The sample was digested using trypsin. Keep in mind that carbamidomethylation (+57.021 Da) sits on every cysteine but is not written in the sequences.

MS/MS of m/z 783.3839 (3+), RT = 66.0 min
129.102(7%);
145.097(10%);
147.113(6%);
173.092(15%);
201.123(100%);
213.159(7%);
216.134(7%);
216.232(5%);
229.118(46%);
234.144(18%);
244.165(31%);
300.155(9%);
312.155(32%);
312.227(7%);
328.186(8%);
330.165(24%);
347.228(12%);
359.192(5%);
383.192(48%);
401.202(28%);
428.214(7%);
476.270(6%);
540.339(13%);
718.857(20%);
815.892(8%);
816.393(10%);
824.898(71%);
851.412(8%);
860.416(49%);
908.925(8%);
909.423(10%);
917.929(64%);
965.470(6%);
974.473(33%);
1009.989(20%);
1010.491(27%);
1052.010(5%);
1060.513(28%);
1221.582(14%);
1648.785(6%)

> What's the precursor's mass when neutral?
The expression (m/z − 1.00728) × 3 evaluates to 2347.130 Da.

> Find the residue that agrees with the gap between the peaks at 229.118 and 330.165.
Observed difference: 101.047. Matching residue: threonine (T). Residue mass: 101.048.

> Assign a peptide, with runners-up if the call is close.
DITAIDAPDSKTEEEKEEISK
Est. probability: 0.99

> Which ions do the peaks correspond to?
mz,ion
201.123,a2
824.898,y14^2
917.929,y16^2
860.416,y15^2
383.192,b4-H2O
229.118,b2
974.473,y17^2
312.155,b3-H2O
401.202,b4
1060.513,y19^2
1010.491,y18^2 iso1
330.165,b3
718.857,y12^2
1009.989,y18^2
234.144,y2
173.092,internal TA
1221.582,y10
347.228,y3
909.423,y16-NH3^2
816.393,y14-H2O^2 iso1
145.097,internal TA-CO
300.155,internal AID
851.412,y15-H2O^2
815.892,y14-H2O^2
908.925,y16-H2O^2
428.214,internal PDSK
216.134,y2-H2O
129.102,y1-H2O
147.113,y1
1648.785,y14
476.270,y4
965.470,y17-H2O^2
1052.010,y19-NH3^2
359.192,internal KTE

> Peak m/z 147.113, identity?
Peak m/z 147.113 -> y1: the last residue (K), charge 1+.

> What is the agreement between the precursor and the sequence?
Calculation gives m/z 783.3832, hence an error of +0.9 ppm.

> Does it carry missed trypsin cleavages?
n = 2; after K11 and K16.

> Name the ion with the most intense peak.
That peak, m/z 201.123, is a2: the first 2 residues (DI), charge 1+, minus CO.